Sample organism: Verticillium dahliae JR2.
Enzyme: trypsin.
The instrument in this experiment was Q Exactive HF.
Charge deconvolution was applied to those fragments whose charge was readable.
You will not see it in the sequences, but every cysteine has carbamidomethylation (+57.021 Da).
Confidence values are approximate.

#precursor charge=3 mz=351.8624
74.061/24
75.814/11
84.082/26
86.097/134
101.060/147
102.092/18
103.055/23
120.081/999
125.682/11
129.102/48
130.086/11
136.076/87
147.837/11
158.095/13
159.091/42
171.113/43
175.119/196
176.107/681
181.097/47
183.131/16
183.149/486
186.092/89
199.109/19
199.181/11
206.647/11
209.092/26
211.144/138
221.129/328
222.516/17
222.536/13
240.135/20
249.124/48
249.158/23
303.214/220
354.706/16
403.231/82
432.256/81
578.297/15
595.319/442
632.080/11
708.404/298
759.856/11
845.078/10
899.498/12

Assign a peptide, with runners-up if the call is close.
FTPLYEKR
Confidence in the match: very high, 99%

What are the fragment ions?
120.081: imm(F)
183.149: int. PL-CO
595.319: y4
221.129: a2
708.404: y5
303.214: y2
175.119: y1
211.144: int. PL
86.097: imm(L/I)
136.076: imm(Y)
403.231: y6^2+
432.256: y3
249.124: b2
181.097: int. TP-H2O
171.113: int. TP-CO
84.082: imm(K-NH3)
74.061: imm(T)
199.109: int. TP
354.706: y5^2+
578.297: y4-NH3
158.095: y1-NH3

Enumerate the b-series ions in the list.
b2.

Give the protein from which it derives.
Nucleosome assembly protein (BJF96_g5876, A0AA45AKH8), residues 125 to 132; the same sequence is also encoded elsewhere (other genes: 1).

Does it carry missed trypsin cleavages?
The sequence shows 1: after K7.

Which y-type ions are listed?
y1, y2, y3, y4, y5 and y6.